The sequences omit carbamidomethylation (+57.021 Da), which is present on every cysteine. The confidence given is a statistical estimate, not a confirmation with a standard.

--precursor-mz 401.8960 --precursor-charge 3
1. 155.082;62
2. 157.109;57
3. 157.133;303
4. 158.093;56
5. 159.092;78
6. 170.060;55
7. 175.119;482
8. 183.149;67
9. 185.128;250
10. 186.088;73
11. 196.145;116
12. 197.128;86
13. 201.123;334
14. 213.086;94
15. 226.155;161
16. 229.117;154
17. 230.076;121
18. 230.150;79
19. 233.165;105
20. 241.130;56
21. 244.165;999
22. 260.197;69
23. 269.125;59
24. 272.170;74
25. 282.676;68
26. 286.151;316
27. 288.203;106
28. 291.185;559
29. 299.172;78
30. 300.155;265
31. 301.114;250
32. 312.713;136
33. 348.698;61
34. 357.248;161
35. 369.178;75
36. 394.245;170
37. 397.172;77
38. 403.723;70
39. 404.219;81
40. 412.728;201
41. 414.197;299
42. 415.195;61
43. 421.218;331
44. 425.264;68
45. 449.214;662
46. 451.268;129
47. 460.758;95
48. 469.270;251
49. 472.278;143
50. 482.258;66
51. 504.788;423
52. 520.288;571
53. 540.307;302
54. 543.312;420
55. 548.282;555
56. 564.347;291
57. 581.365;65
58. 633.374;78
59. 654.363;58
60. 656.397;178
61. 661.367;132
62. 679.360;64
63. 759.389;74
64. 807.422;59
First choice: REYVLADLPK
Estimated confidence: 0.99
Modifications: none
Calculated mass: 1202.6659 Da
Backbone bonds with an ion: 7 of 9
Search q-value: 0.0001
Protein: Murein endopeptidase (mepA, Q5LWS6)
Protein positions: 275-284
Species: Ruegeria pomeroyi
Residues the ladder does not order: R1-E2, P9-K10
Matched peaks:
m/z 226.155: y2-H2O
m/z 244.165: y2
m/z 269.125: b2-NH3
m/z 286.151: b2
m/z 300.155: internal LAD
m/z 357.248: y3
m/z 421.218: a3
m/z 449.214: b3
m/z 472.278: y4
m/z 520.288: a4
m/z 543.312: y5
m/z 548.282: b4
m/z 633.374: a5
m/z 656.397: y6
m/z 661.367: b5

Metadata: Species listed for the study: Alteromonas macleodii and Ruegeria pomeroyi DSS-3. Sample conditions: strain: DSS-3; material: cells; medium: acetate. The proteins underwent trypsin digestion. The spectra were recorded on Orbitrap Fusion.